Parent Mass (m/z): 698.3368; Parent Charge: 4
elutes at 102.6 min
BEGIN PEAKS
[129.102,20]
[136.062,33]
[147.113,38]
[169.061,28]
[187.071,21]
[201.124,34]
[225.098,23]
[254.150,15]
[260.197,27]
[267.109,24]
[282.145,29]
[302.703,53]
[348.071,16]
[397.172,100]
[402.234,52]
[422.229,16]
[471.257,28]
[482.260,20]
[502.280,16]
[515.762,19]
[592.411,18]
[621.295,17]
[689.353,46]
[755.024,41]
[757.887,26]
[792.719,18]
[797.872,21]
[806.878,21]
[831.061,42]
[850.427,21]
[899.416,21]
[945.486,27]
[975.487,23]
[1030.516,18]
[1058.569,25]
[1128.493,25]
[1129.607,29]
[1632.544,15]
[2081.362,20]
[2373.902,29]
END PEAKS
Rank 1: EGLDISHLQGQEELLSSQEKS[Phospho]PGTK [85%]; or other [15%]
Elemental formula: C114H189N32O47P
Calculated monoisotopic mass: 2789.3120 Da
Matched intensity: 62%
Bond coverage: 10 of 24
Protein's organism: Homo sapiens
Observed mass: 2789.318 Da
Order not fixed by the main ion series: E1-G2, S6-Q9, G10-Q11, E12-L14, S16-S21, P22-T24
Peak labels: {"y1-H2O": 129.10, "y1": 147.11, "b2-H2O": 169.06, "b2": 187.07, "int(IS)": 201.12, "int(SH)": 225.10, "b3-H2O": 282.15, "b4-H2O": 397.17, "y4": 402.23, "y5-H3PO4": 471.26, "y10-H3PO4++": 515.76, "y11++": 621.30, "y20+++": 755.02, "y14-H3PO4++": 757.89, "y21+++": 792.72, "y14-H2O++": 797.87, "y14++": 806.88, "y22+++": 831.06, "y16-H3PO4++": 850.43, "y16++": 899.42, "b9-H2O": 975.49, "y10-H3PO4": 1030.52, "y10": 1128.49}

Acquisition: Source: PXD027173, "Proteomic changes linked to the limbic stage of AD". Derived from Homo sapiens. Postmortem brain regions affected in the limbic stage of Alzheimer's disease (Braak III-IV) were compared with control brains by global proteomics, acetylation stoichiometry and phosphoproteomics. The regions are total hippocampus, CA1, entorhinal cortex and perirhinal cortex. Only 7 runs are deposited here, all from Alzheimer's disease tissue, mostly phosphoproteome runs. Conditions of this sample: material: brain tissue, hippocampal formation; clinical group: Alzheimer's disease (Braak stage III-IV); extract: Fe(III)-IMAC phosphopeptide enrichment. Digested with trypsin. Measured on Q Exactive HF (HCD).